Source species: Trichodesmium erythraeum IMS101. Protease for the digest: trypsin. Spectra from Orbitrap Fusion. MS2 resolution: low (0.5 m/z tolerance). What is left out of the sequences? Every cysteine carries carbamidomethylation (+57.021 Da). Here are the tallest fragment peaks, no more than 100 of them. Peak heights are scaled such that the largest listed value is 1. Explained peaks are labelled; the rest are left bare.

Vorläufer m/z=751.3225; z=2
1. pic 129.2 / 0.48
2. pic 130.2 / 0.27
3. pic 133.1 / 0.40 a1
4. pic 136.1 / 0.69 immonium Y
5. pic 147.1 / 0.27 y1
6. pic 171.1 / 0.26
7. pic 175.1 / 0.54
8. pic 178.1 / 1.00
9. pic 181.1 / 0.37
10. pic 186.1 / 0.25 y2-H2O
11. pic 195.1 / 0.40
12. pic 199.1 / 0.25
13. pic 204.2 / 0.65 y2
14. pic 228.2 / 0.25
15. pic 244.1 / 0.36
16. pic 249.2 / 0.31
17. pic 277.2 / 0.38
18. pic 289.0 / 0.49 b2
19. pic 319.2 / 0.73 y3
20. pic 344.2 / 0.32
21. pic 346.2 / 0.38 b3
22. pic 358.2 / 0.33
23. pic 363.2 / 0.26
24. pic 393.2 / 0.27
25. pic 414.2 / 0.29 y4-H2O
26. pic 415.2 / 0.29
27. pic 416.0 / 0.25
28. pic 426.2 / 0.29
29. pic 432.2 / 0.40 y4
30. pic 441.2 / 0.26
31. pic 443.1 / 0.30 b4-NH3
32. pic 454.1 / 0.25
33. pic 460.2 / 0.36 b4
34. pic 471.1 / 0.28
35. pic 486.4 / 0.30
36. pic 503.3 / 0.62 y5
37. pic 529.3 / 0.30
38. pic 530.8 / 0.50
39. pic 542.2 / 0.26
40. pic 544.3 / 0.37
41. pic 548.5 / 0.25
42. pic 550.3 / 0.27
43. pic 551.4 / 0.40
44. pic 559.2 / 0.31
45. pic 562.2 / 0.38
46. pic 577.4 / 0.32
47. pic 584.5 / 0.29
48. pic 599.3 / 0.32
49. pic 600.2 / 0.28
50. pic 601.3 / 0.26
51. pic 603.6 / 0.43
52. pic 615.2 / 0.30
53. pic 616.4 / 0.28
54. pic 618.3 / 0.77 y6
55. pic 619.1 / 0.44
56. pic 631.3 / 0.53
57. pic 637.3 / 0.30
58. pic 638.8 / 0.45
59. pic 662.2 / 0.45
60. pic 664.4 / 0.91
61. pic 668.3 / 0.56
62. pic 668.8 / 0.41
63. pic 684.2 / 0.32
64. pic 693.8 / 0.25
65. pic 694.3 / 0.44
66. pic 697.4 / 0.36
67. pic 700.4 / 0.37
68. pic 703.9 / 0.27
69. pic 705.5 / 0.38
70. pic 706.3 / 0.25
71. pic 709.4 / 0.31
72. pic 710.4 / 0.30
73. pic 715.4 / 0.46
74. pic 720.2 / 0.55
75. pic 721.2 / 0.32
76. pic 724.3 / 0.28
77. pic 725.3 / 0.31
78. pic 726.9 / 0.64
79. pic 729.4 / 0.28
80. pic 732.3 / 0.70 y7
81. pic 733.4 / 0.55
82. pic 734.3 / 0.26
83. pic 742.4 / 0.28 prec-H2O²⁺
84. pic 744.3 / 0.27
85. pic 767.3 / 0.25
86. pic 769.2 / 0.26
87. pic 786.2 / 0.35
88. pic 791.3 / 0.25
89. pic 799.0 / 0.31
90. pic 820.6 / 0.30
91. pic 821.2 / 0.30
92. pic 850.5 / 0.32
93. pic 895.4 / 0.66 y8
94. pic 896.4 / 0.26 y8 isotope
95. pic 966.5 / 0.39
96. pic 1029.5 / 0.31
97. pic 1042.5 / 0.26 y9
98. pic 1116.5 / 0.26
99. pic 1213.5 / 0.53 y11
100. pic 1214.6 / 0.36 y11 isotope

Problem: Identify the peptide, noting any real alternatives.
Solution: CQGNFYNDALDGK
P(correct): 99%
Alternative assignments: n/a

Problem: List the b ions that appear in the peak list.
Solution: b2, b3 and b4.

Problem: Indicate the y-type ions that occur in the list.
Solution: y1, y2, y3, y4, y5, y6, y7, y8, y9 and y11.